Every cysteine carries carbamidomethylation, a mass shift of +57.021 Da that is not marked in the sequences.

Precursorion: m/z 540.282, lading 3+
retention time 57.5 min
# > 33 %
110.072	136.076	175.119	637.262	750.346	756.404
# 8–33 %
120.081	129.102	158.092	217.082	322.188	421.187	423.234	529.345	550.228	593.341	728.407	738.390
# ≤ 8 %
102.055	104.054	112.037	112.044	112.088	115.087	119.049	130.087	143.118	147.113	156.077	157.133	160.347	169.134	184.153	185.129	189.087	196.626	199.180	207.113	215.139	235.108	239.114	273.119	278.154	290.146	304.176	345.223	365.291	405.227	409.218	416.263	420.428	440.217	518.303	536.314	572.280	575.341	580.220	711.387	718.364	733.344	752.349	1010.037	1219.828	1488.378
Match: AIHTLGYILSEMDR - very high, 99%
PTMs: none
Elemental formula: C71H115N19O22S
Cleavages seen: 12 of 13
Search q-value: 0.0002
Source protein: 2,3-bisphosphoglycerate-dependent phosphoglycerate mutase (gpmA, S6A5A8)
Location: 60-73
Residues whose order the peaks leave open: A1-I2
Peak labels: 637.262: y5, 750.346: y6, 175.119: y1, 136.076: imm Y, 756.404: b7, 110.072: imm H, 593.341: b6, 421.187: y3, 423.234: b4, 550.228: y4, 322.188: b3, 158.092: y1-NH3, 728.407: a7, 738.390: b7-H2O, 217.082: SE internal, 273.119: y2-NH3, 239.114: HT internal, 189.087: SE-CO internal, 290.146: y2, 102.055: imm E, 304.176: b3-H2O, 104.054: imm M, 518.303: b5-H2O, 405.227: b4-H2O, 536.314: b5, 409.218: HTLG internal, 112.088: imm R-NH3, 215.139: TL internal, 185.129: b2, 157.133: a2

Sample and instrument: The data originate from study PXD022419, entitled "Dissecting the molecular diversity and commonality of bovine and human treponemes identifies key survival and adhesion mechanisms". The sample: organism: Treponema pedis; material: cell pellet. The proteins had been digested by trypsin. MS/MS acquired on Q Exactive.